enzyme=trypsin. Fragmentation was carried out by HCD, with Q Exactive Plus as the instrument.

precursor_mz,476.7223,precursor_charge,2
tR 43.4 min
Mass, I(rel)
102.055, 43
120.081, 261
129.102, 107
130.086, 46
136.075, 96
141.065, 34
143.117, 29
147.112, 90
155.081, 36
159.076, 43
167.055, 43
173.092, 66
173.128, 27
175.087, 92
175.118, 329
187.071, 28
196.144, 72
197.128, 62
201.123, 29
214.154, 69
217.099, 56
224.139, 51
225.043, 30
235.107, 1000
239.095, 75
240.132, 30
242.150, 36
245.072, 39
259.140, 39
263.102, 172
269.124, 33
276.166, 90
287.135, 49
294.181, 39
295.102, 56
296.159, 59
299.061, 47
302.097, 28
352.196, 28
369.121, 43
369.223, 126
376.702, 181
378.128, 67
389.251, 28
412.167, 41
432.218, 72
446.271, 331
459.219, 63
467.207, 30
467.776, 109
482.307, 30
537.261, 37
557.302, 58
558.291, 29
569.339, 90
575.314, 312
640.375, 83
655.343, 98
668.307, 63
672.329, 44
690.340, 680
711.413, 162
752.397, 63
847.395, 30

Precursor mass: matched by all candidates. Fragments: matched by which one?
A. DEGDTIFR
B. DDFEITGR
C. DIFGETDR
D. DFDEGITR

DFDEGITR, choice D.

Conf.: 99%
Peaks accounted for: 102.055 -> E immonium; 120.081 -> F immonium; 159.076 -> int. EG-CO; 175.118 -> y1; 187.071 -> int. EG; 235.107 -> a2; 259.140 -> y2-NH3; 263.102 -> b2; 276.166 -> y2; 302.097 -> int. DEG; 378.128 -> b3; 389.251 -> y3; 446.271 -> y4; 557.302 -> y5-H2O; 558.291 -> y5-NH3; 575.314 -> y5; 672.329 -> y6-H2O; 690.340 -> y6